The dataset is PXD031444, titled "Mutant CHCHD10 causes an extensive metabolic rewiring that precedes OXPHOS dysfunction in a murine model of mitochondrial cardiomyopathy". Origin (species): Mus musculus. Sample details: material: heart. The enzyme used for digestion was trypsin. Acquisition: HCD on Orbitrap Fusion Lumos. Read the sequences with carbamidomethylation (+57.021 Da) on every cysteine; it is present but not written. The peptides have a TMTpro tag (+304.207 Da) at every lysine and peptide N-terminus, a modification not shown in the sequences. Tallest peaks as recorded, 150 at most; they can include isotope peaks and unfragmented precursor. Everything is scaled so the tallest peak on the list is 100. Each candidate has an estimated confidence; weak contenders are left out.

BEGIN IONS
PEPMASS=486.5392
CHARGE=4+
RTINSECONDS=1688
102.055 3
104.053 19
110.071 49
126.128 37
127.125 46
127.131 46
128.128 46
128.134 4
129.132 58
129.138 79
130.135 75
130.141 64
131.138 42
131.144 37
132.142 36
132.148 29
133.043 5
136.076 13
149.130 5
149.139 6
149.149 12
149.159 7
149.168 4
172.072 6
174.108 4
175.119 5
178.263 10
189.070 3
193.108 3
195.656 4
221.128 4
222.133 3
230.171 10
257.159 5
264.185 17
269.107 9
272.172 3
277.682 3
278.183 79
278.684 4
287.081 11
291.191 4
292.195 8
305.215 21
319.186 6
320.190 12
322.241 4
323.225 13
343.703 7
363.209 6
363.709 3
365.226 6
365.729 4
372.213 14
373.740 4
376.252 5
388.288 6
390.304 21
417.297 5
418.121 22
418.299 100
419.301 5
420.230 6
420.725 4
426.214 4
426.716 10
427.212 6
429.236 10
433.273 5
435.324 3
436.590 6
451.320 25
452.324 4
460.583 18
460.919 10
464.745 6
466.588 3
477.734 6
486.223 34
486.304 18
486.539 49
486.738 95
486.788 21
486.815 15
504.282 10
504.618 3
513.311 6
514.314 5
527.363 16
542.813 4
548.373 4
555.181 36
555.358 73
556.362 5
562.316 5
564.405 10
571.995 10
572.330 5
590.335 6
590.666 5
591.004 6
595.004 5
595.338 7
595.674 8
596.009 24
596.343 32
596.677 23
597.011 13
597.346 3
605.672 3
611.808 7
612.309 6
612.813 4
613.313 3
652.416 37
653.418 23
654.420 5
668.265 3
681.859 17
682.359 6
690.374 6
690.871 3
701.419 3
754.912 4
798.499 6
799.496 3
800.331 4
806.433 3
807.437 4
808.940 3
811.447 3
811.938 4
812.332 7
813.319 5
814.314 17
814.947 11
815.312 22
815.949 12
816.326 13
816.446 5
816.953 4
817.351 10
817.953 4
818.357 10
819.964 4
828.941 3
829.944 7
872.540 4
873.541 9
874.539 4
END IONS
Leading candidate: IREQNRYDLK (very likely)
Modified residues: only the fixed ones | Molecular formula: C73[13C]14H145N21[15N]4O24 | Error: +1.6 ppm | Protein: Gamma-adducin (Add3, Q9QYB5) | Residues: 508-517 | Organism: Mus musculus | Order taken from the database: R2-D8
Fragment ions: E immonium 102.055, reporter ion 126.128, reporter ion 127.125, reporter ion 127.131, reporter ion 128.128, reporter ion 128.134, reporter ion 129.132, reporter ion 129.138, reporter ion 130.135, reporter ion 130.141, reporter ion 131.138, reporter ion 131.144, reporter ion 132.142, reporter ion 132.148, Y immonium 136.076, cleaved tag 305.215, a1 390.304, b1 418.299, b1 13C 419.301, y1 451.320, y1 13C 452.324, b8+++ 460.583, b8+++ 13C 460.919, p++++ 486.539, p++++ 13C 486.788, b6-NH3++ 542.813, y2 564.405, b8-NH3++ 681.859, b8-NH3++ 13C 682.359, b8++ 690.374, b8++ 13C 690.871, y9-NH3++ 754.912